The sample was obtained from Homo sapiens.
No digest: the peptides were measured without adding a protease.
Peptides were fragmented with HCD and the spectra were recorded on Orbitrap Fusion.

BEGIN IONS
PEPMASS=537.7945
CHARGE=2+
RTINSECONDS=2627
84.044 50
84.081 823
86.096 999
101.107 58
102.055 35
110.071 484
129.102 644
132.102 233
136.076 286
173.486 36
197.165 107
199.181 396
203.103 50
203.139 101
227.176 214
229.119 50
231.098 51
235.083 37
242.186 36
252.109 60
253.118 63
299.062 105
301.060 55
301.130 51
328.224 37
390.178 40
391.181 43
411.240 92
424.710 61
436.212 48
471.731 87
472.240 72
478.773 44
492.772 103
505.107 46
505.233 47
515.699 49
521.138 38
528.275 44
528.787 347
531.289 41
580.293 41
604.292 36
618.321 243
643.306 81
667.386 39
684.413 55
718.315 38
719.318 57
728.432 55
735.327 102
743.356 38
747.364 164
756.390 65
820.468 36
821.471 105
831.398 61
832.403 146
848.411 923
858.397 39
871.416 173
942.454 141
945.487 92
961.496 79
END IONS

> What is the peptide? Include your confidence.
LLTESNERL
Est. probability: 99%

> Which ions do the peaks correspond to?
  84.04 immonium E-H2O
  86.10 immonium L/I
  102.06 immonium E
  132.10 y1+
  199.18 a2+
  203.10 int. TE-CO
  227.18 b2+
  231.10 int. TE
  328.22 b3+
  424.71 y7++
  528.79 parent-H2O++
  531.29 y4+
  618.32 y5+
  747.36 y6+
  848.41 y7+
  961.50 y8+
Likely also present: KLIDVNHYA (2+), giving b2+ 242.19, y2+ 253.12, y3+ 390.18, y6+ 718.32, b7+ 820.47, y7+ 831.40